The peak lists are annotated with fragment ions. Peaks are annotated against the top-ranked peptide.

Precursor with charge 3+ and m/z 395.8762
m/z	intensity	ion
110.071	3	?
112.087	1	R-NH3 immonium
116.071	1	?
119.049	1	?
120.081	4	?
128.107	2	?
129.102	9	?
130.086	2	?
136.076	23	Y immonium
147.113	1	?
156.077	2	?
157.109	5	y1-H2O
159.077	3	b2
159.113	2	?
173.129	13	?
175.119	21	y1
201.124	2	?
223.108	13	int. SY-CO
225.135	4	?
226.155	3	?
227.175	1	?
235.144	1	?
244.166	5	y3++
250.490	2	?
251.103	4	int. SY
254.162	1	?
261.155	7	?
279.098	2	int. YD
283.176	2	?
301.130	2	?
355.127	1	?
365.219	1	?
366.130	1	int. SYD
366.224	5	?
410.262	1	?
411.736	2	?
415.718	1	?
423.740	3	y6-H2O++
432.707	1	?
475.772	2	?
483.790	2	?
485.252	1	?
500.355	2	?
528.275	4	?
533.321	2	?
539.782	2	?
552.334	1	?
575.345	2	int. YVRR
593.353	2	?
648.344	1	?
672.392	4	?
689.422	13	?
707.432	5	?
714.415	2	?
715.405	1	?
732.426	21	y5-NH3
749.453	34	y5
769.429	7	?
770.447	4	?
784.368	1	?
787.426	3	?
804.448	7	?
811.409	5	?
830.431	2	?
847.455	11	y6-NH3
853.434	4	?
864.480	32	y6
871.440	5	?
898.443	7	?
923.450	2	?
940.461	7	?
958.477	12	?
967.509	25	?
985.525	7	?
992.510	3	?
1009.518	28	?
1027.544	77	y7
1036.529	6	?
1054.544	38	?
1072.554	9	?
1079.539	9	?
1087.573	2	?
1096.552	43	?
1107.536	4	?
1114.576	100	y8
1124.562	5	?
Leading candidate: ASYDYVRRR - 99%
Modified residues: none; Molecular formula: C51H80N18O15; Calculated monoisotopic mass: 1184.6051 Da; Precursor error: +1.4 ppm; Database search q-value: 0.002; Protein: Plectin (PLEC, Q15149); Protein positions: 3775-3783; Residues the ladder does not order: Y5-V6

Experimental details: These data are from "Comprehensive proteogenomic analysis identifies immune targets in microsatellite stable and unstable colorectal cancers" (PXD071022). Material from Homo sapiens was analysed. Digestion: none; peptides measured without protease treatment. Data were collected on Orbitrap Ascend.